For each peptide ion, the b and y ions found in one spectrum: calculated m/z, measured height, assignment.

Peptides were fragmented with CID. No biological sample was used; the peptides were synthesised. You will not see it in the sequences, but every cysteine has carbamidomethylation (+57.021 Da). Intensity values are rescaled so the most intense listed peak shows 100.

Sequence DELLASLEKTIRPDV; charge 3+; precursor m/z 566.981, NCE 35
BEGIN PEAKS
245.077:17.0 b2
330.166:2.0 y3
358.161:11.0 b3
414.751:2.0 y7++
471.245:6.0 b4
479.272:2.0 y8++
486.267:7.0 y4
500.271:3.0 b9++
535.814:3.0 y9++
542.282:3.0 b5
550.795:5.0 b10++
579.330:5.0 y10++
599.351:3.0 y5
607.337:2.0 b11++
614.848:25.0 y11++
629.314:2.0 b6
671.390:66.0 y12++
685.388:2.0 b12++
700.399:5.0 y6
727.932:100.0 y13++
791.428:4.0 b14++
792.454:2.0 y14++
871.441:1.0 b8
END PEAKS

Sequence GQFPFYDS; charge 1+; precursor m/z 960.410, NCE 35
BEGIN PEAKS
384.140:2.0 y3
430.208:1.0 b4
577.277:6.0 b5
628.261:100.0 y5
740.340:39.0 b6
775.330:35.0 y6
855.367:26.0 b7
END PEAKS

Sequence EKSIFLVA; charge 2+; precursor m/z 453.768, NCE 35
BEGIN PEAKS
189.123:24.0 y2
258.145:1.0 b2
302.207:8.0 y3
303.168:2.0 b5++
359.710:9.0 b6++
409.245:100.0 b7++
605.329:2.0 b5
649.392:3.0 y6
718.413:17.0 b6
817.482:8.0 b7
END PEAKS

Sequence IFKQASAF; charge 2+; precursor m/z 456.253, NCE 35
BEGIN PEAKS
166.086:20.0 y1
237.123:8.0 y2
261.160:29.0 b2
324.155:6.0 y3
373.713:7.0 b7++
389.255:3.0 b3
395.193:2.0 y4
399.711:3.0 y7++
517.313:3.0 b4
523.251:6.0 y5
588.350:11.0 b5
651.346:100.0 y6
675.382:9.0 b6
746.420:30.0 b7
798.414:21.0 y7
END PEAKS